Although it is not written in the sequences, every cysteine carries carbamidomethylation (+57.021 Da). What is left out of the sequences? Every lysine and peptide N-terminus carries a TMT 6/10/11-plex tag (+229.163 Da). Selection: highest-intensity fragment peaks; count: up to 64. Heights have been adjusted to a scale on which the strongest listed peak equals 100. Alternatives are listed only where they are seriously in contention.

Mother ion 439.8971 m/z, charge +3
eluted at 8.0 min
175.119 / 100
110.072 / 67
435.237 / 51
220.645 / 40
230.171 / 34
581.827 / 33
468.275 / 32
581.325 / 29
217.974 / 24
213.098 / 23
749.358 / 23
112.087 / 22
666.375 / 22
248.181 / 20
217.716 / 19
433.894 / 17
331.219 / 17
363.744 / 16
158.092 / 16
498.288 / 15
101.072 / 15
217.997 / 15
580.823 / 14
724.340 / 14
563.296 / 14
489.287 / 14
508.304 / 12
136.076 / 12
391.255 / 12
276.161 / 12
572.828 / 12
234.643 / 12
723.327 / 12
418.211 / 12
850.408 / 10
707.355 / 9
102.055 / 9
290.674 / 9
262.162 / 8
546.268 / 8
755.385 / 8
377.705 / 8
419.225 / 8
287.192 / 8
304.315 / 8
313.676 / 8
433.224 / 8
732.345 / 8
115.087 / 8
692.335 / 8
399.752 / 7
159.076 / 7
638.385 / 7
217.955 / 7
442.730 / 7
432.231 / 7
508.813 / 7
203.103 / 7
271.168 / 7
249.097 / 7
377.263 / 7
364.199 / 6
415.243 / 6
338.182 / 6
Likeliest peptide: THTGEQPYR
Certainty: almost certain
Alternative assignments: n/a
Mods: only the fixed ones; Intensity explained: 51%; Cleavages seen: 8 of 8; Observed mass: 1316.669 Da; Order not shown by the fragments: none
Fragment annotation: 175.119 y1 | 338.182 y2 | 435.237 y3 | 563.296 y4 | 692.335 y5 | 749.358 y6 | 850.408 y7 | 331.219 b1 | 468.275 b2 | 234.643 b2 2+ | 313.676 b4 2+ | 755.385 b5 | 158.092 y1-NH3 | 418.211 y3-NH3 | 546.268 y4-NH3 | 276.161 b3-H2O 2+ | 433.224 b6-H2O 2+ | 433.894 p-H2O 3+ | 159.076 internal-TG | 101.072 imm Q | 102.055 imm E | 110.072 imm H | 112.087 imm R-NH3 | 136.076 imm Y | 230.171 cleaved tag

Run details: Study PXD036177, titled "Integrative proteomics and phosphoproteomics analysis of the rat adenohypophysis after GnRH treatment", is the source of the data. The specimen is from Rattus norvegicus. Recorded for this sample: material: adenohypophysis; multiplexed conditions: negative control and GnRH (gonadorelin) treated. Enzyme used for proteolysis: trypsin. Acquisition details: instrument Q Exactive HF, fragmentation HCD.